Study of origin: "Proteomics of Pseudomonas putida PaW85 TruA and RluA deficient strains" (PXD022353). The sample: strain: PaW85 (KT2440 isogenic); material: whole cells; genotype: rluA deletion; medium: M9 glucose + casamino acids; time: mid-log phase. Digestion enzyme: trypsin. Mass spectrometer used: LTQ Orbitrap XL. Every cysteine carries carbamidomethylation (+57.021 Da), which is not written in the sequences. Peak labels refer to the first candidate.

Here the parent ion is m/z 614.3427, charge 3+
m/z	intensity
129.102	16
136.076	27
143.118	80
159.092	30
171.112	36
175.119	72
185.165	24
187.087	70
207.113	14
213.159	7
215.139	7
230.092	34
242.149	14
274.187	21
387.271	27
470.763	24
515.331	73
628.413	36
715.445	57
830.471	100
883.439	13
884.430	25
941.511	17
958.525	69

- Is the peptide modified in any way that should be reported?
  None.

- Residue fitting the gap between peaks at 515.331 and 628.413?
  Delta = 113.082; match: leucine or isoleucine (L/I) (residue mass 113.084).

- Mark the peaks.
  175.119 y1 +R; 274.187 y2 +V; 387.271 y3 +L; 515.331 y4 +Q; 628.413 y5 +L; 715.445 y6 +S; 830.471 y7 +D; 958.525 y8 +Q; 171.112 b2 +GL; 941.511 y8-NH3; 470.763 y8-H2O^2; 143.118 a2; 185.165 internal LV-CO; 213.159 internal LV; 215.139 internal TL; 242.149 internal IQ

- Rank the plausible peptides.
  GLEQTLAGIQDSLQLVR (very strong)

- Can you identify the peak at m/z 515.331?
  Ion: y4. m/z: 515.331. Corresponds to the last 4 residues (QLVR), charge 1+.

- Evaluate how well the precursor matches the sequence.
  theoretical_mz=614.3424; error=+0.5 ppm.